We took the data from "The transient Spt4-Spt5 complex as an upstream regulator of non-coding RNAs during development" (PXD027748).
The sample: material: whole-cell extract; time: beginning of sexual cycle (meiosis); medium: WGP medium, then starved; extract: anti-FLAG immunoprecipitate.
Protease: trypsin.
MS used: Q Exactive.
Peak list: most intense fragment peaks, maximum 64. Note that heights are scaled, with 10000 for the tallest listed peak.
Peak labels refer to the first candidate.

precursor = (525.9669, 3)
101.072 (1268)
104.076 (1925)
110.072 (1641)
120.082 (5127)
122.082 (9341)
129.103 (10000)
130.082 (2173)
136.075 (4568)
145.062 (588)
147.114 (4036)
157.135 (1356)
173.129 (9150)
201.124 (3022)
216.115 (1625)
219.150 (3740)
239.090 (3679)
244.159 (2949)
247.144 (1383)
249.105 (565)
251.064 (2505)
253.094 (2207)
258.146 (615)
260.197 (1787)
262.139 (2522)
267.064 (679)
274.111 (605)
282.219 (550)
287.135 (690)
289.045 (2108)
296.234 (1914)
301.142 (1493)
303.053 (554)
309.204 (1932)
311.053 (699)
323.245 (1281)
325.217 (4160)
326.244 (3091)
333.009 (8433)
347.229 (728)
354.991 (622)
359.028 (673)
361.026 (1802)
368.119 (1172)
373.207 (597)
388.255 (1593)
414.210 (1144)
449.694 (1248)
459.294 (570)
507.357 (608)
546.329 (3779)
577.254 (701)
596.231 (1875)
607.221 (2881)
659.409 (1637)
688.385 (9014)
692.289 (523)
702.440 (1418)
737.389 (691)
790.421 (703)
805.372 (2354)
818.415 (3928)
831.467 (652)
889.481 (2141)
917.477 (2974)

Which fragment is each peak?
147.114 is y1 +K | 260.197 is y2 +L | 388.255 is y4 +GA | 459.294 is y5 +A | 546.329 is y6 +S | 659.409 is y7 +L | 688.385 is y14^2 | 201.124 is b2 +TV | 818.415 is b8 | 917.477 is b9 +V | 129.103 is y1-H2O | 173.129 is a2 | 790.421 is a8 | 287.135 is internal SAGA | 136.075 is imm. Y

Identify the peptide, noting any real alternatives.
TVSRPYGGVLSAGALK
How sure: 99%

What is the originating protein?
60S ribosomal protein L34 (GSPATT00033870001, A0C0S7), residues 73 to 88 (not unique: other genes encoding it, 5).

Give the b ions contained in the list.
b2, b8 and b9.